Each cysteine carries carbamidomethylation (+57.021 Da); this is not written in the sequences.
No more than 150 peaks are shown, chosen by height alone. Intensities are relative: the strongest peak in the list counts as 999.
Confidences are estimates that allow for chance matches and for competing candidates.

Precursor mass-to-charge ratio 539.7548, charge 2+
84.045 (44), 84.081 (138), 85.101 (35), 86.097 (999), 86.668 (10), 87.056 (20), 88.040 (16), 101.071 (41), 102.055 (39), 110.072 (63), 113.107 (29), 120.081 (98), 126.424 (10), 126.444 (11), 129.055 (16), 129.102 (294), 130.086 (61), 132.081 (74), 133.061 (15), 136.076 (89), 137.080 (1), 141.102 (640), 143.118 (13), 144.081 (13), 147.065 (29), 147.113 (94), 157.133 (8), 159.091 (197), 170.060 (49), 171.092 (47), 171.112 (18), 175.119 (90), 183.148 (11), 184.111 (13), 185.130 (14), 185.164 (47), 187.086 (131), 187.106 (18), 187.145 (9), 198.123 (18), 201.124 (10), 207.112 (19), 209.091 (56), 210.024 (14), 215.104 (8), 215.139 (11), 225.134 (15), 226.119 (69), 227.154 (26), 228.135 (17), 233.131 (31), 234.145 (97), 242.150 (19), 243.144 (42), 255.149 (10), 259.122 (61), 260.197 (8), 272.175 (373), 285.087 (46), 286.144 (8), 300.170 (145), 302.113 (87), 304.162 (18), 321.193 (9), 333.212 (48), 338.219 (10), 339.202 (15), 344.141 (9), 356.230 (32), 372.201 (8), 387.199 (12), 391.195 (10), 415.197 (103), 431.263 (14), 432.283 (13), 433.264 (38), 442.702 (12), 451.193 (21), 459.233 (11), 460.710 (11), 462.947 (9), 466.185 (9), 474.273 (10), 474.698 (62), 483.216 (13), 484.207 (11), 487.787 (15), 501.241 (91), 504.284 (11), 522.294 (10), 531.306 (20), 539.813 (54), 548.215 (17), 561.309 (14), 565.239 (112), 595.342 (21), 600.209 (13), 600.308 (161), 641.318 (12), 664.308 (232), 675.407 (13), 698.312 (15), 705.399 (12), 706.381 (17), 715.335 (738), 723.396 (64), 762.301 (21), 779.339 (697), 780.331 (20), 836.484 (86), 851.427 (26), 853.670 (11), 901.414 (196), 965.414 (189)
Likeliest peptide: IWDVNM(+15.99)ER (confident, 99%)
Molecular formula: C46H71N13O15S; Calculated monoisotopic mass: 1077.4913 Da; Error: +3.4 ppm; Bonds covered: 7 of 7; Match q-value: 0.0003; Source protein: Protein phosphatase PP2A regulatory subunit B (SMACR_04241, A0A8S8ZUE0); Location: 321-328; Protein's organism: Sordaria macrospora; Neutral mass: 1077.495 Da
Fragment matches: immonium L/I at 86.097, y6-64 at 715.335, y6 at 779.339, a2 at 272.175, y5 at 664.308, immonium W at 159.091, y7-64 at 901.414, y7 at 965.414, y5-64 at 600.308, b2 at 300.170, y4 at 565.239, b3 at 415.197, y4-64 at 501.241, y1 at 175.119, internal WD at 302.113, y7-17^2+ at 474.698, immonium E-18 at 84.045, immonium E at 102.055, y6-17 at 762.301, y3 at 451.193, immonium N at 87.056, y2 at 304.162, internal DV-28 at 187.106, y4-17 at 548.215, immonium D at 88.040, y7^2+ at 483.216, a3 at 387.199, internal DV at 215.104

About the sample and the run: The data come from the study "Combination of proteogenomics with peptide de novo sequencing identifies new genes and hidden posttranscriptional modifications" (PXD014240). The sample material stems from Sordaria macrospora. Conditions of this sample: strain: R19027 (wild type); genotype: wild type; genome: PRJNA391581; material: mycelium; time: 7 days; medium: BMM liquid medium; method: trypsin digestion, pH 8. Protease for the digest: trypsin.